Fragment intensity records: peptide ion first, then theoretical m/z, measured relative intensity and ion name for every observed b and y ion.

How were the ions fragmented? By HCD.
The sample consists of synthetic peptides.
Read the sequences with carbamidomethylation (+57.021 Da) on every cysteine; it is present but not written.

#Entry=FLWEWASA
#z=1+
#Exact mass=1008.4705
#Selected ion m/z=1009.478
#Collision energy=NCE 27
#m/z,norm. int. [%],Ion
177.0870,6.0,y2
248.1241,4.0,y3
261.1598,23.0,b2
434.2034,27.0,y4
447.2391,49.0,b3
563.2460,10.0,y5
576.2817,100.0,b4
749.3253,8.0,y6
762.3610,49.0,b5
833.3981,82.0,b6
920.4301,20.0,b7

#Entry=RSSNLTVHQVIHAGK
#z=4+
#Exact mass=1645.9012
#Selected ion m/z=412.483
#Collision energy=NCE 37
#m/z,norm. int. [%],Ion
147.1128,19.0,y1
204.1343,26.0,y2
206.6188,2.0,y4²⁺
223.1113,17.0,b4²⁺
244.1404,8.0,b2
275.1714,38.0,y3
297.1716,6.0,y8³⁺
330.1944,2.0,y9³⁺
331.1725,26.0,b3
412.2303,30.0,y4
445.2154,100.0,b4
448.2408,16.0,b8²⁺
512.2701,17.0,b9²⁺
525.3143,10.0,y5
558.2994,21.0,b5
561.8044,2.0,b10²⁺
624.3828,8.0,y6
659.3471,10.0,b6
752.4413,10.0,y7
758.4155,17.0,b7
889.5002,3.0,y8
895.4744,2.0,b8

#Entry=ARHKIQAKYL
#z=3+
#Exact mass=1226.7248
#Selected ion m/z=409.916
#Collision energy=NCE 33
#m/z,norm. int. [%],Ion
132.1019,56.9,y1
183.1059,2.8,b3²⁺
228.1455,58.3,b2
247.1533,88.9,b4²⁺
247.6523,16.7,y4²⁺
295.1652,25.0,y2
303.6954,68.1,b5²⁺
365.2044,50.0,b3
367.7246,15.3,b6²⁺
368.2236,4.2,y6²⁺
403.2432,29.2,b7²⁺
423.2602,19.4,y3
432.2711,5.6,y7²⁺
467.2907,73.6,b8²⁺
493.2994,100.0,b4
494.2973,29.2,y4
548.8223,23.6,b9²⁺
606.3834,19.4,b5
622.3559,6.9,y5
734.4420,41.7,b6
735.4399,12.5,y6
805.4791,33.3,b7

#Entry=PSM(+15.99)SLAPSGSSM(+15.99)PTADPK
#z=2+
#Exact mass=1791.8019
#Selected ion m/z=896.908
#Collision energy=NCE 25
#m/z,norm. int. [%],Ion
147.1128,1.0,y1
244.1656,61.0,y2
332.1275,9.0,b3
359.1925,4.0,y3
419.1595,7.0,b4
532.2436,17.0,b5
603.2807,53.0,b6
628.3301,10.0,y6
700.3334,2.0,b7
787.3655,2.0,b8
804.8658,3.0,y16²⁺
848.3818,1.0,y17²⁺
862.3975,2.0,y8
931.4189,1.0,b10
949.4295,2.0,y9
1006.4510,4.0,y10
1093.4830,2.0,y11
1165.4863,5.0,b12
1190.5358,100.0,y12
1261.5729,34.0,y13
1374.6570,3.0,y14
1434.6239,2.0,b15
1461.6890,4.0,y15
1549.6509,35.0,b16

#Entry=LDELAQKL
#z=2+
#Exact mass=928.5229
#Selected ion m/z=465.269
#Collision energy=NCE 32
#m/z,norm. int. [%],Ion
132.1019,32.0,y1
229.1183,100.0,b2
260.1969,64.0,y2
358.1609,58.0,b3
388.2554,15.0,y3
459.2926,45.0,y4
572.3766,28.0,y5
670.3406,36.0,b6
701.4192,36.0,y6
816.4462,54.0,y7

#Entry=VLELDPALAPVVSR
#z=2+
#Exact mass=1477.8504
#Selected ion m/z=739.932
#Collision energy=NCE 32
#m/z,norm. int. [%],Ion
175.1190,2.0,y1
213.1598,41.0,b2
262.1510,2.0,y2
342.2024,29.0,b3
361.2194,1.0,y3
455.2864,12.0,b4
557.3406,19.0,y5
570.3134,6.0,b5
628.3777,16.0,y6
741.4617,9.0,y7
812.4988,6.0,y8
909.5516,100.0,y9
1024.5786,19.0,y10
1137.6626,7.0,y11
1266.7052,5.0,y12

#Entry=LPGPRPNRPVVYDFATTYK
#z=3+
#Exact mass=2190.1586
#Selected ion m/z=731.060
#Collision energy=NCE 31
#m/z,norm. int. [%],Ion
147.1128,11.0,y1
310.1761,9.0,y2
411.2238,2.0,y3
444.7617,3.0,b8²⁺
512.2715,1.0,y4
730.3770,2.0,y6
731.4017,100.0,b13²⁺
732.4152,5.0,b7
804.9359,6.0,b14²⁺
840.4545,6.0,b15²⁺
890.9783,5.0,b16²⁺
941.5021,8.0,b17²⁺
1023.0338,4.0,b18²⁺